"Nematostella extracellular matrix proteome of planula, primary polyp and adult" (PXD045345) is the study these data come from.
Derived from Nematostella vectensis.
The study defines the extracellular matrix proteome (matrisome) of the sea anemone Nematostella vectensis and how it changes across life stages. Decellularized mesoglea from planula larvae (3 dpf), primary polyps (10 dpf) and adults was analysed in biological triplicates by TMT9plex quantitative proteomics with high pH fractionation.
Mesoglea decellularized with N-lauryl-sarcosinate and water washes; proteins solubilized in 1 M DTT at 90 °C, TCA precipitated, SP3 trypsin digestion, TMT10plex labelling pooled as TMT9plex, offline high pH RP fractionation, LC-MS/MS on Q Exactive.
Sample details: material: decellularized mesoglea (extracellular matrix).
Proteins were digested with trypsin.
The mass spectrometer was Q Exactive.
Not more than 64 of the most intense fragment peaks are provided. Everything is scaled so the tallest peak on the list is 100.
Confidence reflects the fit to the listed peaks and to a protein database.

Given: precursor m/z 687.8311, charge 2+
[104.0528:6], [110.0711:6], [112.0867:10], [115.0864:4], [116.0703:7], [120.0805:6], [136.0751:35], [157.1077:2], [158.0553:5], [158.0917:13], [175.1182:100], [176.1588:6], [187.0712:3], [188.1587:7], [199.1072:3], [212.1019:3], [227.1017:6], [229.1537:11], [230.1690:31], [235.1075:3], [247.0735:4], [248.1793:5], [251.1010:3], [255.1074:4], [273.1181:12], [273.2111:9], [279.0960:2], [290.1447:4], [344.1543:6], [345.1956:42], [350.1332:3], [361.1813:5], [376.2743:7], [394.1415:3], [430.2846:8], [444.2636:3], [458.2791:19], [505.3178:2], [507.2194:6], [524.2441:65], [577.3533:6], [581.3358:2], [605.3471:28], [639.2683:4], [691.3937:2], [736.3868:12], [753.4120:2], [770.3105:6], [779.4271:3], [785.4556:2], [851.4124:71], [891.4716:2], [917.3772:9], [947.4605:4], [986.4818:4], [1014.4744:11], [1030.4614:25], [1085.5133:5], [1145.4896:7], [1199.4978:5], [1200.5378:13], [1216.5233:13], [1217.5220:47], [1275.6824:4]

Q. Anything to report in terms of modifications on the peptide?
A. Yes, namely a TMT 6/10/11-plex tag on the N-terminus.

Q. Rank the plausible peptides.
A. [TMT6plex]-DLFMDYADR (prob. 0.99)

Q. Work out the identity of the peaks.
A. immonium M at 104.0528, immonium R-NH3 at 112.0867, immonium F at 120.0805, immonium Y at 136.0751, y1-H2O at 157.1077, y1-NH3 at 158.0917, y1 at 175.1182, internal-AD at 187.0712, intact tag at 230.1690, internal-YA at 235.1075, internal-MD at 247.0735, internal-DY-CO at 251.1010, y2-NH3 at 273.1181, internal-DY at 279.0960, y2 at 290.1447, y3-NH3 at 344.1543, b1 at 345.1956, internal-DYA at 350.1332, y3 at 361.1813, internal-FMD at 394.1415, a2 at 430.2846, b2 at 458.2791, y4-NH3 at 507.2194, y4 at 524.2441, a3 at 577.3533, b3 at 605.3471, y5 at 639.2683, b4 at 736.3868, y6 at 770.3105, b5 at 851.4124, y7 at 917.3772, a6 at 986.4818, b6 at 1014.4744, y8 at 1030.4614, b7 at 1085.5133, b8 at 1200.5378

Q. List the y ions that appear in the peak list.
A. y1, y2, y3, y4, y5, y6, y7 and y8.

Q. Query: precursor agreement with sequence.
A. The m/z calculates to 687.8317, so the error is -0.9 ppm.

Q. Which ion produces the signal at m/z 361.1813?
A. m/z 361.1813 is due to y3, that is, the last 3 residues (ADR), charge 1+.